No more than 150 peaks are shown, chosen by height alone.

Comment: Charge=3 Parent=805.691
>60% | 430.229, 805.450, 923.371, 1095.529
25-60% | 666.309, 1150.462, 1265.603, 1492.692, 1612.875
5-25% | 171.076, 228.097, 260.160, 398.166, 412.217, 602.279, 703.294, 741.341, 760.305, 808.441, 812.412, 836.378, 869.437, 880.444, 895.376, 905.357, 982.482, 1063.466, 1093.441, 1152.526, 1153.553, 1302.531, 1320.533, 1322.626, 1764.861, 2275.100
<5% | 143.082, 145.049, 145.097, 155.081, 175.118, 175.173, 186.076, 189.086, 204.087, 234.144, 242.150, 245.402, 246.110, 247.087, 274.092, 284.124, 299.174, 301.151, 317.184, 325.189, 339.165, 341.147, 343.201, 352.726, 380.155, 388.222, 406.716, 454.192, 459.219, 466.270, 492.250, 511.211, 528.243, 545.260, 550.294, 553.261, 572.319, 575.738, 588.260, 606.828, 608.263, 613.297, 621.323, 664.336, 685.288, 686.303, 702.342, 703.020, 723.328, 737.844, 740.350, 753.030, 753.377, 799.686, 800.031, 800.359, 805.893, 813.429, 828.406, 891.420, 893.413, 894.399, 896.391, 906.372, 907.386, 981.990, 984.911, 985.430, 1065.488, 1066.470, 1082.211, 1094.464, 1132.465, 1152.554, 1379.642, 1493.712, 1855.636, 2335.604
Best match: KGDTGEDGYP[Oxidation]GGP[Oxidation]GP[Oxidation]P[Oxidation]GPIGDP[Oxidation]GP[Oxidation]K
Estimated confidence: 75%
Peak identities: y11 = 1095.53, y4 = 430.23, b9 = 923.37, y16 = 1492.69, y13 = 1265.60, b12 = 1150.46, y10 = 982.48, b14 = 1320.53, y6 = 602.28, b14-H2O = 1302.53, internal P[Oxidation]GG = 228.10, internal P[Oxidation]G = 171.08, y9 = 869.44, internal P[Oxidation]GGP[Oxidation]G = 398.17, b11 = 1093.44, y8 = 812.41, y4-H2O = 412.22, b8 = 760.31, y14 = 1322.63, a9 = 895.38, b7 = 703.29, b9-H2O = 905.36, y2 = 260.16, y2-H2O = 242.15, y12 = 1152.55, internal P[Oxidation]G-CO = 143.08, b12-H2O = 1132.47, b6 = 588.26, b19 2+ = 907.39, internal P[Oxidation]GPIGD = 553.26, precursor-H2O 3+ = 799.69, b3-NH3 = 284.12, internal P[Oxidation]GGP[Oxidation]GP[Oxidation] = 511.21, b21-NH3 2+ = 984.91, y15 = 1379.64, internal GPIG = 325.19, y5 = 545.26, y16-H2O 2+ = 737.84, b12 2+ = 575.74, b5 = 459.22, b3 = 301.15, internal GP = 155.08, internal P[Oxidation]GGP[Oxidation] = 341.15, y3 = 317.18, y8 2+ = 406.72, internal P[Oxidation]GP[Oxidation]P[Oxidation]G = 454.19

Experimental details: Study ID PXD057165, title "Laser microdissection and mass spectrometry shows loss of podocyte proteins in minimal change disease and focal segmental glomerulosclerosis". Sample species: Homo sapiens. Sample conditions: material: kidney glomeruli (laser-microdissected, FFPE biopsy); clinical group: membranous nephropathy. Proteins were cut into peptides with trypsin. Spectrometer: Q Exactive.